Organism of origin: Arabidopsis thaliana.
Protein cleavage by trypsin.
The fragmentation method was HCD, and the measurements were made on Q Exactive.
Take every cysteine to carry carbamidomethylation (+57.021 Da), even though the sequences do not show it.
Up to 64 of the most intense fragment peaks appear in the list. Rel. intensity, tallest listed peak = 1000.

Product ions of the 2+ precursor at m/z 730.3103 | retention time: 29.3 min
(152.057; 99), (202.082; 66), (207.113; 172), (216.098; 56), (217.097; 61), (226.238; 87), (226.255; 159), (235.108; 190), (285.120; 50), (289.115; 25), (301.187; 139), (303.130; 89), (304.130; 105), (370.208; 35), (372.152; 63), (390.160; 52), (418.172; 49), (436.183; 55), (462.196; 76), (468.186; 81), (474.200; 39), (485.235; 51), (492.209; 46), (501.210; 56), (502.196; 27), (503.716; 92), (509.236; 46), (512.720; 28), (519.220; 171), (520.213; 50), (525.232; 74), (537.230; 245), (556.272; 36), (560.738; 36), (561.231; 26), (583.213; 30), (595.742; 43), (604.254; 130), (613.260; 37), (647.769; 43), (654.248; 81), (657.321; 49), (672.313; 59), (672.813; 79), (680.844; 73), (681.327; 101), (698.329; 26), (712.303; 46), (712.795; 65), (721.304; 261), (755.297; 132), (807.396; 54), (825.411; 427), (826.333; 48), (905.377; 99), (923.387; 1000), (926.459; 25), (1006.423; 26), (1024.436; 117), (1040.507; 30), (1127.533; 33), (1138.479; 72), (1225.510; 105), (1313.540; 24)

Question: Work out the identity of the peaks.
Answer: y3 +PGK at 301.187, y4 +S(+79.97) at 468.186, y5 +D at 583.213, y6 +A at 654.248, y7 +T at 755.297, y8 +A at 826.333, y9 +P at 923.387, y9 2+ at 462.196, y10 +T at 1024.436, y10 2+ at 512.720, y11 +N at 1138.479, y12 +S at 1225.510, y12 2+ at 613.260, b2 +FS at 235.108, b4 +SN at 436.183, b5 +T at 537.230, y4-H3PO4 at 370.208, y5-H3PO4 at 485.235, y6-H3PO4 at 556.272, y7-H3PO4 at 657.321, y9-H3PO4 at 825.411, y9-H2O at 905.377, y10-H3PO4 at 926.459, y10-H2O at 1006.423, y10-H2O 2+ at 503.716, y11-H3PO4 at 1040.507, y11-H2O 2+ at 560.738, y11-NH3 2+ at 561.231, y12-H3PO4 at 1127.533, y12-H2O 2+ at 604.254, y13-H2O 2+ at 647.769, b2-H2O at 217.097, b3-H2O at 304.130, b4-H2O at 418.172, b5-H2O at 519.220, a2 at 207.113, a5 at 509.236, precursor-H3PO4 2+ at 681.327, precursor-H2O 2+ at 721.304, int. SN at 202.082, int. NT at 216.098, int. SNT-H2O at 285.120, int. SSN at 289.115, int. SNT at 303.130, int. SSNT at 390.160

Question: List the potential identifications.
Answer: FSSNTPATADS(+79.97)PGK
Probability: 99%

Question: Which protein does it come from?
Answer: Conserved oligomeric Golgi complex subunit 1 (COG1, Q9FFF3), residues 656 to 669.

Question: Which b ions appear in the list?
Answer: b2, b4 and b5.

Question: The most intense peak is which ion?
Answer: Assignment for m/z 923.387: y9, i.e. the last 9 residues (PATADSPGK), charge 1+.

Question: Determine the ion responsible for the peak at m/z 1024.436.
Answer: That's y10 at m/z 1024.436, in other words the last 10 residues (TPATADSPGK), charge 1+.